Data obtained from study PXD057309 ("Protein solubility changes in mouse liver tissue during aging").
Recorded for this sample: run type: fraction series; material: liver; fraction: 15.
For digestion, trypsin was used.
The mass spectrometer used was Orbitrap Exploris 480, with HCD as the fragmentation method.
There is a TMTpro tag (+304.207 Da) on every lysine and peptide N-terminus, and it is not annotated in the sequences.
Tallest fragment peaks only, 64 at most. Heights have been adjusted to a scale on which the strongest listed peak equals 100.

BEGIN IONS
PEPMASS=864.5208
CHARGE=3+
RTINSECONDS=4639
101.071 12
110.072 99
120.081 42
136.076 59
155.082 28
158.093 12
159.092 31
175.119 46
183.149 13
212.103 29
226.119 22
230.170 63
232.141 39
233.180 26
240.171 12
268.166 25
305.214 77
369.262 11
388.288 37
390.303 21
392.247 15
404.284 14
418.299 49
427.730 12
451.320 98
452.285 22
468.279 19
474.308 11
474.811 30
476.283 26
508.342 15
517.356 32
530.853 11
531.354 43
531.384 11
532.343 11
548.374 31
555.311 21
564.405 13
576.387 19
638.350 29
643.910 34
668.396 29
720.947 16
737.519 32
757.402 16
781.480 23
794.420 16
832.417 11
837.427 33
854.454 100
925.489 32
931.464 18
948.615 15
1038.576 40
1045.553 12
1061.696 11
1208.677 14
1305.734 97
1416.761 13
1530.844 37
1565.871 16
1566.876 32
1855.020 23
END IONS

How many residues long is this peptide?
18 residues in total.

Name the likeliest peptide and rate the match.
KPNLPQPGILAPPWLEGR (confidence 0.99)

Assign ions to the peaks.
101.071 imm(Q), 158.093 y1-NH3, 159.092 imm(W), 175.119 y1, 232.141 y2, 268.166 internal PGI, 305.214 intact tag, 369.262 b1²⁺, 427.730 y7²⁺, 452.285 internal PGILA, 474.811 b3²⁺, 531.354 b4²⁺, 643.910 b6²⁺, 720.947 b8²⁺, 737.519 b1, 757.402 y6, 837.427 y7-NH3, 854.454 y7, 925.489 y8, 948.615 b3, 1038.576 y9, 1061.696 b4, 1208.677 y11, 1305.734 y12, 1416.761 y13-NH3, 1530.844 y14, 1855.020 y17

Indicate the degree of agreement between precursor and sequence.
Expected m/z 864.5154; deviation +6.2 ppm.

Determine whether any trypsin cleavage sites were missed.
None present.